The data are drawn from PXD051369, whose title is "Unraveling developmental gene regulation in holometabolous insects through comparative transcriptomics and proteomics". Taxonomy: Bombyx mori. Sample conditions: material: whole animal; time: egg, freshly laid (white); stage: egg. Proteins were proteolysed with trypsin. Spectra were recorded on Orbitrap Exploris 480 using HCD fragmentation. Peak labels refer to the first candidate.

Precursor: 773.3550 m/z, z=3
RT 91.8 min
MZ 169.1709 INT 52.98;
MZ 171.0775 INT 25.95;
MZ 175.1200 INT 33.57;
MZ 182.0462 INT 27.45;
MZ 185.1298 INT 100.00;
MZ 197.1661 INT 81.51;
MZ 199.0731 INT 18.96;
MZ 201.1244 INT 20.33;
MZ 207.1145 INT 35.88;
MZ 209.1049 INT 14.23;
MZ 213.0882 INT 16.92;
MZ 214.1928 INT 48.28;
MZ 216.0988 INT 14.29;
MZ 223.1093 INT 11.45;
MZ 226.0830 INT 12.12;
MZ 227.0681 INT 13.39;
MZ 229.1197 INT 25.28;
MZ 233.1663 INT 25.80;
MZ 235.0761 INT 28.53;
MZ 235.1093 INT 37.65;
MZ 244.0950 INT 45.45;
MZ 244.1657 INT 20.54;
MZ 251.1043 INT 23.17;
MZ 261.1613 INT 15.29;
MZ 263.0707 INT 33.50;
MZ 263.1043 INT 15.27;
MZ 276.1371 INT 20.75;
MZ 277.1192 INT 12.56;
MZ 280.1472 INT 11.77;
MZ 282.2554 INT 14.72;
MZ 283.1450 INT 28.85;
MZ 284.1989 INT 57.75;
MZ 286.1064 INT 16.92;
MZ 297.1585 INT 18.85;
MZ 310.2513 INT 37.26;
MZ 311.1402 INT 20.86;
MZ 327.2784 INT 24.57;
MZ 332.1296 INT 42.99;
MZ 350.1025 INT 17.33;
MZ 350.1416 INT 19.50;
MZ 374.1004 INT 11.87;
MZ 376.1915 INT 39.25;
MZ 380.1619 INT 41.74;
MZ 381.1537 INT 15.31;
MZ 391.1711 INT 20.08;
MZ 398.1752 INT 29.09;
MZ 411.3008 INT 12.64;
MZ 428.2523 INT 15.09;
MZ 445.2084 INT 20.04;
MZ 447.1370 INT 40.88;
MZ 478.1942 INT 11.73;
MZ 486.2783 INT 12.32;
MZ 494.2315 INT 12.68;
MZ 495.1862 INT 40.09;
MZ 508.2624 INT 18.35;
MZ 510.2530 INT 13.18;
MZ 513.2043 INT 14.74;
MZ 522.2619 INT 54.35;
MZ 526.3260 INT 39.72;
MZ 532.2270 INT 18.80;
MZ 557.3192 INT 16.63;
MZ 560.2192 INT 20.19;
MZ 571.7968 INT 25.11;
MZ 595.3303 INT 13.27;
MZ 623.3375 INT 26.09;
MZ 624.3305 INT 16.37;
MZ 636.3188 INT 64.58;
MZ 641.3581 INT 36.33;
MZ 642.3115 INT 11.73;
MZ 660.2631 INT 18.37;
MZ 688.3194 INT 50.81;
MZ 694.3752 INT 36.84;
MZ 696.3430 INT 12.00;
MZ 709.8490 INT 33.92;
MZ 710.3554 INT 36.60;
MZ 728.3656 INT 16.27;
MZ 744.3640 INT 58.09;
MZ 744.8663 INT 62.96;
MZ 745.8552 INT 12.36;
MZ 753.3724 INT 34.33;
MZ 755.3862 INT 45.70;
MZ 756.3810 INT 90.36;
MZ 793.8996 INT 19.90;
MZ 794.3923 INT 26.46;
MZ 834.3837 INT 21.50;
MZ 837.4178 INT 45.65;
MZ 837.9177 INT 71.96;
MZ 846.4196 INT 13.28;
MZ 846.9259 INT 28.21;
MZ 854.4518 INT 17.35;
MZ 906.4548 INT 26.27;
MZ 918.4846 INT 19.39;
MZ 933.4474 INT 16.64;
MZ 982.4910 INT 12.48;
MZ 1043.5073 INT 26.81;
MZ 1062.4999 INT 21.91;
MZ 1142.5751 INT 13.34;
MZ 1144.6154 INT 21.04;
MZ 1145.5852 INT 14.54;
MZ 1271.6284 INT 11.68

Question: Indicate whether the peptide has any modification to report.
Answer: Nope.

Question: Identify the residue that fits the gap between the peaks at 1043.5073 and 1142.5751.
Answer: The gap comes to 99.0678. The residue that fits is valine (V), residue mass 99.0684.

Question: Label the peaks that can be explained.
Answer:
mz,ion
185.1298,b2 +AI
284.1989,b3 +V
486.2783,b5 +MA
623.3375,b6 +H
694.3752,b7 +A
906.4548,b9 +PD
1043.5073,b10 +H
522.2619,b10(2+)
1142.5751,b11 +V
571.7968,b11(2+)
1271.6284,b12 +E
636.3188,b12(2+)
709.8490,b13(2+) +F
753.3724,b14(2+) +S
846.4196,b16(2+) +VS
744.3640,b14-18(2+)
793.8996,b15-18(2+)
837.4178,b16-18(2+)
376.1915,int(VEF)
478.1942,int(SFQD)
710.3554,b13(2+) iso1
744.8663,b14-18(2+) iso1
837.9177,b16-18(2+) iso1

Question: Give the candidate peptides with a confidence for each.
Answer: AIVMAHAPDHVEFSVSFQDMS
Confidence: probable

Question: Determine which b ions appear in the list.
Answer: b2, b3, b5, b6, b7, b9, b10, b11, b12, b13, b14 and b16.